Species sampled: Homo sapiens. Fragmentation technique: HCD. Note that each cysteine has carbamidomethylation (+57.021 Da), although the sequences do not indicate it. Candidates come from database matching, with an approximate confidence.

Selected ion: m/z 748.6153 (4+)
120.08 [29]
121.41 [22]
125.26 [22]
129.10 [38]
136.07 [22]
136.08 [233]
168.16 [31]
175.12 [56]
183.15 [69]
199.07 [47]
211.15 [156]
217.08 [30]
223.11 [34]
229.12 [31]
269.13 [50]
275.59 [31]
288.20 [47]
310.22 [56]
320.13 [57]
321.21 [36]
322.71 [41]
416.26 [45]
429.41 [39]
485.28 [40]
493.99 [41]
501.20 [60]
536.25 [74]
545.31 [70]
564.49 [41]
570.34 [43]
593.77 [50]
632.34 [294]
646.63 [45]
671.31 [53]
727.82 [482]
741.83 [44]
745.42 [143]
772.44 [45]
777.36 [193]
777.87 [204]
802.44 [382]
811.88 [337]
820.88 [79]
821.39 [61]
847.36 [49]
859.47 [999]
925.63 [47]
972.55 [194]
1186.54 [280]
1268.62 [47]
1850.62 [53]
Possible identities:
  PLVYNMSHEDPGNVSYSEIGGLSEQIR | 99%
PTMs: none; Molecular formula: C129H199N35O45S; Calculated monoisotopic mass: 2990.4080 Da; Matched intensity: 81%; Bond coverage: 16 of 26; Neutral mass: 2990.432 Da; Stretches of unproven order: P1-L2, Y4-E9, P11-N13, Y16-E18
Identified fragments:
120.08 [29] [?]
121.41 [22] [?]
125.26 [22] [?]
129.10 [38] [?]
136.07 [22] [?]
136.08 [233] [Y immonium]
168.16 [31] [?]
175.12 [56] [y1]
183.15 [69] [a2]
199.07 [47] [int. SE-H2O]
211.15 [156] [b2]
217.08 [30] [int. SE]
223.11 [34] [?]
229.12 [31] [?]
269.13 [50] [int. PGN]
275.59 [31] [?]
288.20 [47] [y2]
310.22 [56] [b3]
320.13 [57] [?]
321.21 [36] [?]
322.71 [41] [?]
416.26 [45] [y3]
429.41 [39] [?]
485.28 [40] [?]
493.99 [41] [?]
501.20 [60] [?]
536.25 [74] [b9++]
545.31 [70] [y4]
564.49 [41] [?]
570.34 [43] [?]
593.77 [50] [b10++]
632.34 [294] [y5]
646.63 [45] [?]
671.31 [53] [y24++++]
727.82 [482] [b13++]
741.83 [44] [?]
745.42 [143] [y6]
772.44 [45] [?]
777.36 [193] [b14++]
777.87 [204] [b14++ isotope]
802.44 [382] [y7]
811.88 [337] [b15-H2O++]
820.88 [79] [b15++]
821.39 [61] [?]
847.36 [49] [?]
859.47 [999] [y8]
925.63 [47] [?]
972.55 [194] [y9]
1186.54 [280] [b10]
1268.62 [47] [?]
1850.62 [53] [?]